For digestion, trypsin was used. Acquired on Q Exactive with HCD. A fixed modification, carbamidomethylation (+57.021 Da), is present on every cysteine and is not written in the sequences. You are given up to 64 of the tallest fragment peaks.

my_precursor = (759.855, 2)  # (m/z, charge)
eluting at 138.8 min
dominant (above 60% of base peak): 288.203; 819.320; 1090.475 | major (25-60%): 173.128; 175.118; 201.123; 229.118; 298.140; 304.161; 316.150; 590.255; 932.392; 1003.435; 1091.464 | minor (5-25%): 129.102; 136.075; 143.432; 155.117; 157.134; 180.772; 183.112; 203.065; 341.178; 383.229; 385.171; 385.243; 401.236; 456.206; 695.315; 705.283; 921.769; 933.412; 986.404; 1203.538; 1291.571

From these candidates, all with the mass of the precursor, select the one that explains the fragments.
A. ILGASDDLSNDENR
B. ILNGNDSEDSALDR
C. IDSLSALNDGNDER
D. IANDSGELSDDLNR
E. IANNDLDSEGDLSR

Candidate C: IDSLSALNDGNDER.

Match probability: 99%
Assignments: y10 1090.48; y7 819.32; b3 316.15; b3-18 298.14; b2 229.12; y5 590.26; y2 304.16; y9 1003.44; y1 175.12; a2 201.12; y6 705.28; internal DS 203.07; internal LSAL 385.24